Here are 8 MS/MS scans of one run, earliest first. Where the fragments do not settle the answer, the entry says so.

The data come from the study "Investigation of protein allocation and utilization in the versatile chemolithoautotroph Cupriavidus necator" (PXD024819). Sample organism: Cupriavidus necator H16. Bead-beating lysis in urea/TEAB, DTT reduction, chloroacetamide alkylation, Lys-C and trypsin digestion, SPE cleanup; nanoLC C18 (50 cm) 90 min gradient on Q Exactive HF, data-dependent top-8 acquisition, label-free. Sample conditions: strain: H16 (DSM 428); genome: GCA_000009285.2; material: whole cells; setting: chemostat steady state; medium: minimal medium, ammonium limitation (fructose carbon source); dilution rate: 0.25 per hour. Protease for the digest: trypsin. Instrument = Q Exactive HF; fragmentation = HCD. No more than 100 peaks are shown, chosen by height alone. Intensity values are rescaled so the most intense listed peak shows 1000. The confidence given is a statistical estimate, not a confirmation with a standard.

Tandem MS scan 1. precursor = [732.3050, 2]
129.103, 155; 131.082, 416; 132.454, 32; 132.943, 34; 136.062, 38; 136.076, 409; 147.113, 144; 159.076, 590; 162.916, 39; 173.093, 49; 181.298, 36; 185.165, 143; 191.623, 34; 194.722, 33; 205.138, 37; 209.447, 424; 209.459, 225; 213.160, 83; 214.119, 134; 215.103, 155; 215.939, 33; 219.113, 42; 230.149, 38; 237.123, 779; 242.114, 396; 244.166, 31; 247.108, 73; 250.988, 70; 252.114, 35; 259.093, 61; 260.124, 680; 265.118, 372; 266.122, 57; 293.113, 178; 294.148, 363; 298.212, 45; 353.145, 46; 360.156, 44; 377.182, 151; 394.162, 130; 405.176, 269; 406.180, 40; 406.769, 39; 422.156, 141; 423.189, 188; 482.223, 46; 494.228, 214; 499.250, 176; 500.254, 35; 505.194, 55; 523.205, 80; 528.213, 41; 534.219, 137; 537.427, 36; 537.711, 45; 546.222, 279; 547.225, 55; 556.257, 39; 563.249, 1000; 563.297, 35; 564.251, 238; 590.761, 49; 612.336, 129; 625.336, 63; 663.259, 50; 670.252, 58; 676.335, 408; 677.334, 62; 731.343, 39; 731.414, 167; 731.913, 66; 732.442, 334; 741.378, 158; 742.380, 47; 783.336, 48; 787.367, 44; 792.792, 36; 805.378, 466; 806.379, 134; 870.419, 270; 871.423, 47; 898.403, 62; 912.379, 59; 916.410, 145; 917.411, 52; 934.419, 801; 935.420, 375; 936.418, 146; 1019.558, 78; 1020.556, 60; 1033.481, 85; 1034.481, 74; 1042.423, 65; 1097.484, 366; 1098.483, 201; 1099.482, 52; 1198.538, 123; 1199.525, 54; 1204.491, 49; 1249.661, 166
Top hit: SATYEEIC[Carbamidomethyl]AEM[Dioxidation]K
Match probability: 90%
Not ruled out: none
Precursor mass error: -0.1 ppm | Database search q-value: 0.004 | Organism: Cupriavidus necator
Assignments:
147.113,y1
670.252,y5
783.336,y6
912.379,y7
1204.491,y9
159.076,b2
260.124,b3
423.189,b4
129.103,y1-H2O
293.113,y2-NH3
422.156,y3-NH3
242.114,b3-H2O
405.176,b4-H2O
534.219,b5-H2O
663.259,b6-H2O
131.082,a2
394.162,internal TYE
523.205,internal TYEE
136.076,imm Y
406.180,b4-H2O isotope

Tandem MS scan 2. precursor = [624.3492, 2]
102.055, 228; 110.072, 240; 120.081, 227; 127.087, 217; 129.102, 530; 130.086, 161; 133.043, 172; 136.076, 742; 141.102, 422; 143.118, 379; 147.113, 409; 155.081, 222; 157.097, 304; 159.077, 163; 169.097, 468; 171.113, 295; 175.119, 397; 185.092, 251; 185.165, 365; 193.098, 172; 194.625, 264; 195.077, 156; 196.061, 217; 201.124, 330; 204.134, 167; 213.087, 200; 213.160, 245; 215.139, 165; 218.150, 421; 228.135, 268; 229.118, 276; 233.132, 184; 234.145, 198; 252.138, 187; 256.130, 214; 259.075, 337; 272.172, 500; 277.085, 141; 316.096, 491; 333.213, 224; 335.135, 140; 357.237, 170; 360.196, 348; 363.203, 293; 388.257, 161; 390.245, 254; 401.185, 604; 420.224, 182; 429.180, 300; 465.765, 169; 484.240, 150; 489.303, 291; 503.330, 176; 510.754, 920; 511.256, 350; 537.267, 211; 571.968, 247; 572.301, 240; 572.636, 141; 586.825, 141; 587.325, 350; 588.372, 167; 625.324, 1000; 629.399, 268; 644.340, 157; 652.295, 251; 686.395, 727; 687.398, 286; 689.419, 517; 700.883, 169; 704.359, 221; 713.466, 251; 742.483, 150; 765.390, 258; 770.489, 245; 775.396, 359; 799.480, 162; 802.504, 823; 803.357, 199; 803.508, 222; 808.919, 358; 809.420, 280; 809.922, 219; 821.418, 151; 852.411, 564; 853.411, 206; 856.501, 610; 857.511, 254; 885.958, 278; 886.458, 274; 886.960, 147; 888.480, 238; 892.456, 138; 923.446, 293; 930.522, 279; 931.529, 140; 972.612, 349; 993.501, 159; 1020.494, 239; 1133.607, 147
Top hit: LGGYGIVNLNAR with an M+1 precursor
Match probability: 99%
Not ruled out: none
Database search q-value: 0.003
Assignments:
175.119,y1
360.196,y3
587.325,y5
686.395,y6
799.480,y7
856.501,y8
1133.607,y11
171.113,b2
228.135,b3
143.118,a2
136.076,imm Y
687.398,y6 isotope
857.511,y8 isotope

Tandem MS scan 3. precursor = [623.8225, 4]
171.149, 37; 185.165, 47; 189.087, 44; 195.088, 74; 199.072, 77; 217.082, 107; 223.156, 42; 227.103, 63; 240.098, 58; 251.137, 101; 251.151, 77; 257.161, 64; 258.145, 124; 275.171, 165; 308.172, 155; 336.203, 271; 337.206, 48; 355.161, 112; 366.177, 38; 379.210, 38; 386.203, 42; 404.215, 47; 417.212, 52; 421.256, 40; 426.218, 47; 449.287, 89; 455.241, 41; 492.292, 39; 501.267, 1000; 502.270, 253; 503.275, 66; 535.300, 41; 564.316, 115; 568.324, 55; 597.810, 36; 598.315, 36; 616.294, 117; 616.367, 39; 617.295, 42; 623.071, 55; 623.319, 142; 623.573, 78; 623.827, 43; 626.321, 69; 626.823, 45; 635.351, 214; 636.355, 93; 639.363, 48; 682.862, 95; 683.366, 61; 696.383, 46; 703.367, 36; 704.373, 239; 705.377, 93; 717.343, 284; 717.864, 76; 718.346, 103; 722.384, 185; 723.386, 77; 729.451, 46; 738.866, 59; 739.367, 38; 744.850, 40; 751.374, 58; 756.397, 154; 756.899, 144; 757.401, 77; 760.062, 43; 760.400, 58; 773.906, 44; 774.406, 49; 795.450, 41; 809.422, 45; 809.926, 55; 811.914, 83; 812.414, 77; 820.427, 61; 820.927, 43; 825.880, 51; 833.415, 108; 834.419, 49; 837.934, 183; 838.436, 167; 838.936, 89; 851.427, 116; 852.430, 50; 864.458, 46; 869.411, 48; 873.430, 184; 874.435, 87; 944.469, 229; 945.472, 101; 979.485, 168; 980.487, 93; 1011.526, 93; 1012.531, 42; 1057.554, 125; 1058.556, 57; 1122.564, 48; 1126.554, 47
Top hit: VVHIDASEQFLGHLAGVTDPEQK with an M+2 precursor
Match probability: 99%
Not ruled out: none
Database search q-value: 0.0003 | Organism: Cupriavidus necator
Assignments:
275.171,y2
404.215,y3
501.267,y4
251.137,y4++
616.294,y5
717.343,y6
873.430,y8
944.469,y9
1057.554,y10
597.810,y11++
626.321,y12++
682.862,y13++
756.397,y14++
820.427,y15++
336.203,b3
449.287,b4
564.316,b5
635.351,b6
722.384,b7
851.427,b8
426.218,b8++
979.485,b9
1126.554,b10
773.906,b14++
809.422,b15++
837.934,b16++
257.161,y2-H2O
258.145,y2-NH3
386.203,y3-H2O
811.914,y15-NH3++
704.373,b7-H2O
833.415,b8-H2O
417.212,b8-H2O++
171.149,a2
623.319,p++++
189.087,internal SE-CO
195.088,internal GH
199.072,internal SE-H2O
217.082,internal SE
223.156,internal HI-CO
227.103,internal PE
251.151,internal HI
308.172,internal LGH
355.161,internal PEQ
366.177,internal HID
379.210,internal GHLA
421.256,internal LGHL
455.241,internal FLGH
337.206,b3 isotope
502.270,y4 isotope
503.275,y4 2nd isotope
598.315,y11++ isotope
617.295,y5 isotope
623.573,p++++ isotope
623.827,p++++ 2nd isotope
626.823,y12++ isotope
636.355,b6 isotope
683.366,y13++ isotope
705.377,b7-H2O isotope
718.346,y6 isotope
723.386,b7 isotope
756.899,y14++ isotope
757.401,y14++ 2nd isotope
774.406,b14++ isotope
809.926,b15++ isotope
812.414,y15-NH3++ isotope
820.927,y15++ isotope
834.419,b8-H2O isotope
838.436,b16++ isotope
838.936,b16++ 2nd isotope
852.430,b8 isotope
874.435,y8 isotope
945.472,y9 isotope
980.487,b9 isotope
1058.556,y10 isotope

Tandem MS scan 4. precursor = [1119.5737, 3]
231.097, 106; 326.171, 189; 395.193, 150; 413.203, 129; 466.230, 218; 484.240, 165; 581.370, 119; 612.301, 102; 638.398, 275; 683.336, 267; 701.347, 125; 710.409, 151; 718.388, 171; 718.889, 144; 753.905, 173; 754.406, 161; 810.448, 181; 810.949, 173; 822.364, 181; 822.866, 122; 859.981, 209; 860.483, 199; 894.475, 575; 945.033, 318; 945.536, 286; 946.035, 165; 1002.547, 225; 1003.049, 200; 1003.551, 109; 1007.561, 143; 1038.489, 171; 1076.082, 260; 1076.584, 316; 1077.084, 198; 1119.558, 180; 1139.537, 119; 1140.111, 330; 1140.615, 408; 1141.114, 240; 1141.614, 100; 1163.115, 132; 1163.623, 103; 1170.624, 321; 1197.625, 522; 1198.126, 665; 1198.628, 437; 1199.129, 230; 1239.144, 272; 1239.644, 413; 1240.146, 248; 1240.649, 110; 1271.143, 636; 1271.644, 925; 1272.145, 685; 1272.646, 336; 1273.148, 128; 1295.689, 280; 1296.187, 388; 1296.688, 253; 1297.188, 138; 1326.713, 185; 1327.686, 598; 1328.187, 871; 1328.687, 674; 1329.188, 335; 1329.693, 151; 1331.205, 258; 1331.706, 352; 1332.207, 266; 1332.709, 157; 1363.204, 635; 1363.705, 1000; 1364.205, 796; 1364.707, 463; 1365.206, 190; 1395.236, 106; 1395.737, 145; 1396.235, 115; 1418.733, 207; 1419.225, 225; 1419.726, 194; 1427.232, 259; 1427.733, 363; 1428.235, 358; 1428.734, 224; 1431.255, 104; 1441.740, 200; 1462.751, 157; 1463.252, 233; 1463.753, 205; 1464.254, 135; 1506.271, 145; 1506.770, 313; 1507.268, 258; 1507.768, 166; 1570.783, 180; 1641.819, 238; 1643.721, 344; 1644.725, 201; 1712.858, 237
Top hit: ETISAQALM[Oxidation]DQFDAVVLAGGSEVPRDLPVPGR with an M+2 precursor
Match probability: 99%
Not ruled out: none
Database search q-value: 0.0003 | Organism: Cupriavidus necator
Assignments:
638.398,y6
718.388,y14++
753.905,y15++
810.448,y16++
859.981,y17++
945.033,y19++
1002.547,y20++
1076.082,y21++
1140.111,y22++
1197.625,y23++
1271.143,y24++
1327.686,y25++
1363.204,y26++
1427.232,y27++
1462.751,y28++
1506.271,y29++
231.097,b2
701.347,b7
1418.733,y14-NH3
1239.144,y24-CH4SO++
1295.689,y25-CH4SO++
1331.205,y26-CH4SO++
1395.236,y27-CH4SO++
326.171,b3-H2O
413.203,b4-H2O
484.240,b5-H2O
612.301,b6-H2O
683.336,b7-H2O
718.889,y14++ isotope
754.406,y15++ isotope
810.949,y16++ isotope
860.483,y17++ isotope
945.536,y19++ isotope
946.035,y19++ 2nd isotope
1003.049,y20++ isotope
1003.551,y20++ 2nd isotope
1076.584,y21++ isotope
1077.084,y21++ 2nd isotope
1140.615,y22++ isotope
1141.114,y22++ 2nd isotope
1141.614,y22++ 3rd isotope
1198.126,y23++ isotope
1198.628,y23++ 2nd isotope
1199.129,y23++ 3rd isotope
1239.644,y24-CH4SO++ isotope
1240.146,y24-CH4SO++ 2nd isotope
1240.649,y24-CH4SO++ 3rd isotope
1271.644,y24++ isotope
1272.145,y24++ 2nd isotope
1272.646,y24++ 3rd isotope
1296.187,y25-CH4SO++ isotope
1296.688,y25-CH4SO++ 2nd isotope
1297.188,y25-CH4SO++ 3rd isotope
1328.187,y25++ isotope
1328.687,y25++ 2nd isotope
1329.188,y25++ 3rd isotope
1331.706,y26-CH4SO++ isotope
1332.207,y26-CH4SO++ 2nd isotope
1332.709,y26-CH4SO++ 3rd isotope
1363.705,y26++ isotope
1364.205,y26++ 2nd isotope
1364.707,y26++ 3rd isotope
1395.737,y27-CH4SO++ isotope
1396.235,y27-CH4SO++ 2nd isotope
1419.726,y14-NH3 isotope
1427.733,y27++ isotope
1428.235,y27++ 2nd isotope
1428.734,y27++ 3rd isotope
1463.252,y28++ isotope
1463.753,y28++ 2nd isotope
1464.254,y28++ 3rd isotope
1506.770,y29++ isotope
1507.268,y29++ 2nd isotope
1507.768,y29++ 3rd isotope

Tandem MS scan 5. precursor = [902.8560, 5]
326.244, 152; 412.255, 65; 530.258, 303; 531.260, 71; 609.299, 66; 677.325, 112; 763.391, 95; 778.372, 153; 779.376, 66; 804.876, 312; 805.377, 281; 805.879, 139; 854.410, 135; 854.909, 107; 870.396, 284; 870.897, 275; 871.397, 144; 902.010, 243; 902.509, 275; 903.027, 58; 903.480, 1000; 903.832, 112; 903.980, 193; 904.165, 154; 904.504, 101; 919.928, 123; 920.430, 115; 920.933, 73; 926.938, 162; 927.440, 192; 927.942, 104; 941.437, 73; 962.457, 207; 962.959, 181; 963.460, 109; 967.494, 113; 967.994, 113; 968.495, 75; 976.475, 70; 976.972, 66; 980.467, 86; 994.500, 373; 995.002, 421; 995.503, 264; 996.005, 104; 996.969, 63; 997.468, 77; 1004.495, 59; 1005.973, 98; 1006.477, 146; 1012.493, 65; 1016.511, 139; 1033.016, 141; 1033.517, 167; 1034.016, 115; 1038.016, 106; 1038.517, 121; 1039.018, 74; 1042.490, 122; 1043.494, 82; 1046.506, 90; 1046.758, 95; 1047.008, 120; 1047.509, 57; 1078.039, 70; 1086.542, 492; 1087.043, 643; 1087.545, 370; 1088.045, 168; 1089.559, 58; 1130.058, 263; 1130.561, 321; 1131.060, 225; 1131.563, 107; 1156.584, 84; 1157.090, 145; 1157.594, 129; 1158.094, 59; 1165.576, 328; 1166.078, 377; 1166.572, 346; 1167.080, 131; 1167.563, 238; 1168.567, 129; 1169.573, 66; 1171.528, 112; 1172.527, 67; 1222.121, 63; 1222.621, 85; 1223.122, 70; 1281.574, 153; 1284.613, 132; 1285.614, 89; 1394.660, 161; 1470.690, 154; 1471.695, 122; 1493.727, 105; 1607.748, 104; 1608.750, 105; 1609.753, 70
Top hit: LIVPGFIDTHVHYPQTDMIASPSPGLLHWLETYTFPEER with an M+3 precursor
Match probability: 99%
Not ruled out: none
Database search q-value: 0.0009 | Organism: Cupriavidus necator
Assignments:
530.258,y4
677.325,y5
778.372,y6
941.437,y7
1042.490,y8
1171.528,y9
1284.613,y10
1470.690,y11
1607.748,y12
994.500,y16++
1038.016,y17++
1086.542,y18++
1130.058,y19++
1165.576,y20++
1222.121,y21++
326.244,b3
967.494,b17++
1033.016,b18++
1089.559,b19++
531.260,y4 isotope
779.376,y6 isotope
967.994,b17++ isotope
968.495,b17++ 2nd isotope
995.002,y16++ isotope
995.503,y16++ 2nd isotope
996.005,y16++ 3rd isotope
1033.517,b18++ isotope
1034.016,b18++ 2nd isotope
1038.517,y17++ isotope
1039.018,y17++ 2nd isotope
1043.494,y8 isotope
1087.043,y18++ isotope
1087.545,y18++ 2nd isotope
1088.045,y18++ 3rd isotope
1130.561,y19++ isotope
1131.060,y19++ 2nd isotope
1131.563,y19++ 3rd isotope
1166.078,y20++ isotope
1166.572,y20++ 2nd isotope
1167.080,y20++ 3rd isotope
1172.527,y9 isotope
1222.621,y21++ isotope
1223.122,y21++ 2nd isotope
1285.614,y10 isotope
1471.695,y11 isotope
1608.750,y12 isotope
1609.753,y12 2nd isotope

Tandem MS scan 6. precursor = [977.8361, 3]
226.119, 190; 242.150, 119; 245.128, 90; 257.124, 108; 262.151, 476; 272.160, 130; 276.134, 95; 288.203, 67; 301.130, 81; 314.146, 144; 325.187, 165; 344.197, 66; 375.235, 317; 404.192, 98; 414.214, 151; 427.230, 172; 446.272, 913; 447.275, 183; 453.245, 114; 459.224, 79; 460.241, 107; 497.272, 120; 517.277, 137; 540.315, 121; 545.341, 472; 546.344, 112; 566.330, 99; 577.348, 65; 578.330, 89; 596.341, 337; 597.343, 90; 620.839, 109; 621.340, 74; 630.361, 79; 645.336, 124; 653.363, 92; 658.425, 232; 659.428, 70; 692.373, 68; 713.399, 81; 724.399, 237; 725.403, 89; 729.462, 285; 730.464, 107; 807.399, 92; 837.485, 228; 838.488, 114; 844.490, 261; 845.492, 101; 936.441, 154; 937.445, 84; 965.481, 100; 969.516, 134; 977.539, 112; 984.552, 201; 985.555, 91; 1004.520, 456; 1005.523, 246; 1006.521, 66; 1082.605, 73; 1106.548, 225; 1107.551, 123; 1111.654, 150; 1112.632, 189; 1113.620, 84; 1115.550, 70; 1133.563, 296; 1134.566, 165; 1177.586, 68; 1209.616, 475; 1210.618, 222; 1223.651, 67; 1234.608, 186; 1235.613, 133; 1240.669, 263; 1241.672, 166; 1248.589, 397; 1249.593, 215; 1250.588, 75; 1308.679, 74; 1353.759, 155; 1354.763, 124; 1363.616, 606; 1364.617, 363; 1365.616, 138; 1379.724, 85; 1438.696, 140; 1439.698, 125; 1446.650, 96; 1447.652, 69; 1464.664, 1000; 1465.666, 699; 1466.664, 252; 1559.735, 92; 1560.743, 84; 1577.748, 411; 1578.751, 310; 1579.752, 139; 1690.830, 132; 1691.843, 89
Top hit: LASPQVQLFQQLLTDDEC[Carbamidomethyl]DALVALSR with an M+1 precursor
Match probability: 99%
Not ruled out: none
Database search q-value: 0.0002 | Organism: Cupriavidus necator
Assignments:
262.151,y2
375.235,y3
446.272,y4
545.341,y5
658.425,y6
729.462,y7
844.490,y8
1004.520,y9
1133.563,y10
1248.589,y11
1363.616,y12
1464.664,y13
1577.748,y14
1690.830,y15
272.160,b3
497.272,b5
596.341,b6
724.399,b7
837.485,b8
984.552,b9
1240.669,b11
1353.759,b12
245.128,y2-NH3
1115.550,y10-H2O
1446.650,y13-H2O
1559.735,y14-H2O
578.330,b6-H2O
1223.651,b11-NH3
226.119,internal PQ
242.150,internal QL
257.124,internal QQ
276.134,internal FQ
325.187,internal PQV
404.192,internal FQQ
453.245,internal PQVQ
517.277,internal QLFQ
566.330,internal PQVQL
713.399,internal PQVQLF
447.275,y4 isotope
546.344,y5 isotope
597.343,b6 isotope
659.428,y6 isotope
725.403,b7 isotope
730.464,y7 isotope
838.488,b8 isotope
845.492,y8 isotope
985.555,b9 isotope
1005.523,y9 isotope
1006.521,y9 2nd isotope
1134.566,y10 isotope
1241.672,b11 isotope
1249.593,y11 isotope
1250.588,y11 2nd isotope
1354.763,b12 isotope
1364.617,y12 isotope
1365.616,y12 2nd isotope
1447.652,y13-H2O isotope
1465.666,y13 isotope
1466.664,y13 2nd isotope
1560.743,y14-H2O isotope
1578.751,y14 isotope
1579.752,y14 2nd isotope
1691.843,y15 isotope

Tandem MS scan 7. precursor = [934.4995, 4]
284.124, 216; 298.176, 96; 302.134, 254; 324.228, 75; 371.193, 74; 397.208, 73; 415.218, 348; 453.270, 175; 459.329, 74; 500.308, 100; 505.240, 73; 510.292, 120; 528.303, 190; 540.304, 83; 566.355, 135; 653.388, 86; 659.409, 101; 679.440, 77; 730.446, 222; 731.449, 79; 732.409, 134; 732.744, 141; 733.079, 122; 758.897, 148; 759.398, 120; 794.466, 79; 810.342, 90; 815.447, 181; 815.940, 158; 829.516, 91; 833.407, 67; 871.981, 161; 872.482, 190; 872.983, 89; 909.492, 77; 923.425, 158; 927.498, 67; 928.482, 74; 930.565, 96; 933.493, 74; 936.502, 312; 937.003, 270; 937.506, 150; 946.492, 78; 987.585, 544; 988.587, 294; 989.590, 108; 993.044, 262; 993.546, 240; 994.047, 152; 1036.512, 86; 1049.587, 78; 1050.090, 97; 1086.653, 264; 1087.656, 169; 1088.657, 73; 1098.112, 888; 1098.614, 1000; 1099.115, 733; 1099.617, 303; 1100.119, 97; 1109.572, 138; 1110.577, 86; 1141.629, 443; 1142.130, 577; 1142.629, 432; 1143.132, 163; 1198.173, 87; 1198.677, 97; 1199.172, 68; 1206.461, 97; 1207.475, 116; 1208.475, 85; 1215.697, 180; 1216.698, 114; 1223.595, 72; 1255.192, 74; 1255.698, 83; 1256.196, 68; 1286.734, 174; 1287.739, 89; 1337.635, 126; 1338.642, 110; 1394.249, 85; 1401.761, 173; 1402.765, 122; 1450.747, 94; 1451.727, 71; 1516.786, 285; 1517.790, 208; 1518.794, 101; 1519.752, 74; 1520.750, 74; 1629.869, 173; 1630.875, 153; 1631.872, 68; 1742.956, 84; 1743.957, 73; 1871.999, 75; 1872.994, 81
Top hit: ATELLGTM[Oxidation]LGGYNISPLIELLDDAEVGTVAAEALKK with an M+3 precursor
Match probability: 99%
Not ruled out: none
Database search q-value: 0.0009 | Organism: Cupriavidus necator
Assignments:
459.329,y4
659.409,y6
730.446,y7
829.516,y8
930.565,y9
987.585,y10
1086.653,y11
1215.697,y12
1286.734,y13
1401.761,y14
1516.786,y15
758.897,y15++
1629.869,y16
1742.956,y17
871.981,y17++
1871.999,y18
936.502,y18++
993.044,y19++
1049.587,y20++
1098.112,y21++
732.409,y21+++
1141.629,y22++
1198.173,y23++
1255.192,y24++
302.134,b3
415.218,b4
528.303,b5
833.407,b8
946.492,b9
1223.595,b12
1337.635,b13
927.498,y18-H2O++
284.124,b3-H2O
397.208,b4-H2O
510.292,b5-H2O
928.482,b9-H2O
1519.752,b15-H2O
500.308,a5
298.176,internal ISP
324.228,internal PLI
371.193,internal VAAE
453.270,internal PLIE
566.355,internal PLIEL
679.440,internal PLIELL
731.449,y7 isotope
732.744,y21+++ isotope
733.079,y21+++ 2nd isotope
759.398,y15++ isotope
872.482,y17++ isotope
872.983,y17++ 2nd isotope
937.003,y18++ isotope
937.506,y18++ 2nd isotope
988.587,y10 isotope
989.590,y10 2nd isotope
993.546,y19++ isotope
994.047,y19++ 2nd isotope
1050.090,y20++ isotope
1087.656,y11 isotope
1088.657,y11 2nd isotope
1098.614,y21++ isotope
1099.115,y21++ 2nd isotope
1099.617,y21++ 3rd isotope
1142.130,y22++ isotope
1142.629,y22++ 2nd isotope
1143.132,y22++ 3rd isotope
1198.677,y23++ isotope
1199.172,y23++ 2nd isotope
1216.698,y12 isotope
1255.698,y24++ isotope
1256.196,y24++ 2nd isotope
1287.739,y13 isotope
1338.642,b13 isotope
1402.765,y14 isotope
1517.790,y15 isotope
1518.794,y15 2nd isotope
1520.750,b15-H2O isotope
1630.875,y16 isotope
1631.872,y16 2nd isotope
1743.957,y17 isotope
1872.994,y18 isotope

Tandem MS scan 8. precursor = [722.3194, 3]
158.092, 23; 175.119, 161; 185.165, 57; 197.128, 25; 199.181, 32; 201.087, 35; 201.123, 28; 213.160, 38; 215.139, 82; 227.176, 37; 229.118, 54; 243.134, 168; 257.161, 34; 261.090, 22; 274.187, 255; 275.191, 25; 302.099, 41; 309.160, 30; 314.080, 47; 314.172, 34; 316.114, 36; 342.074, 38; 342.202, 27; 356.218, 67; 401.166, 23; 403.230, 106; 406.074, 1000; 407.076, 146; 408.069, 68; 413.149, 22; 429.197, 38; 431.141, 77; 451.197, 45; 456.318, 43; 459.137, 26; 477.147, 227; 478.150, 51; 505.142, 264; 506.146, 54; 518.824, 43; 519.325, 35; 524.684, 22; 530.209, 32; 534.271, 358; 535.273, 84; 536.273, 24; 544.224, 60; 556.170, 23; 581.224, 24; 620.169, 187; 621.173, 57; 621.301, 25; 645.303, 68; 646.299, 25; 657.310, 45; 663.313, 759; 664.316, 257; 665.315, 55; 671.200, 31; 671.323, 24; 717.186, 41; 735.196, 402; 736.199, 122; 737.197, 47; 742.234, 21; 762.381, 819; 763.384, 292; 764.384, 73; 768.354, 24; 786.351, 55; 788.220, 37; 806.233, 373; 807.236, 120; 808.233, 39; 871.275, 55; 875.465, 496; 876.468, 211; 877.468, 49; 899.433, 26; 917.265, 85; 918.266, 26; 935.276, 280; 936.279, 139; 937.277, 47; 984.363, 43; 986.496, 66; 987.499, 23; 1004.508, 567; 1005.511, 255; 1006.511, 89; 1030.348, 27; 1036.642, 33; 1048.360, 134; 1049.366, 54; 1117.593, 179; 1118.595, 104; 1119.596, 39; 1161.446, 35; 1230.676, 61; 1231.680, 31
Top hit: C[Pyro-carbamidomethyl]DM[Oxidation]VDDAELLELVEMEVR
Match probability: 75%
Not ruled out: none
Assignments:
175.119,y1
274.187,y2
403.230,y3
534.271,y4
663.313,y5
762.381,y6
875.465,y7
1004.508,y8
1117.593,y9
1230.676,y10
406.074,b3
505.142,b4
620.169,b5
735.196,b6
806.233,b7
935.276,b8
1048.360,b9
1161.446,b10
158.092,y1-NH3
257.161,y2-NH3
645.303,y5-H2O
986.496,y8-H2O
342.074,b3-CH4SO
556.170,b5-CH4SO
671.200,b6-CH4SO
717.186,b6-H2O
742.234,b7-CH4SO
788.220,b7-H2O
871.275,b8-CH4SO
917.265,b8-H2O
984.363,b9-CH4SO
1030.348,b9-H2O
477.147,a4
185.165,internal LV-CO
199.181,internal LL-CO
201.087,internal AE
201.123,internal VE-CO
213.160,internal LV
215.139,internal EL-CO
227.176,internal LL
229.118,internal VE
243.134,internal EL
261.090,internal EM
302.099,internal DDA
314.172,internal AEL
316.114,internal DAE
342.202,internal ELV
356.218,internal ELL
401.166,internal VDDA
429.197,internal DAEL
431.141,internal DDAE
275.191,y2 isotope
407.076,b3 isotope
478.150,a4 isotope
506.146,b4 isotope
535.273,y4 isotope
536.273,y4 2nd isotope
621.173,b5 isotope
664.316,y5 isotope
665.315,y5 2nd isotope
736.199,b6 isotope
737.197,b6 2nd isotope
763.384,y6 isotope
764.384,y6 2nd isotope
807.236,b7 isotope
808.233,b7 2nd isotope
876.468,y7 isotope
877.468,y7 2nd isotope
918.266,b8-H2O isotope
936.279,b8 isotope
937.277,b8 2nd isotope
987.499,y8-H2O isotope
1005.511,y8 isotope
1006.511,y8 2nd isotope
1049.366,b9 isotope
1118.595,y9 isotope
1119.596,y9 2nd isotope
1231.680,y10 isotope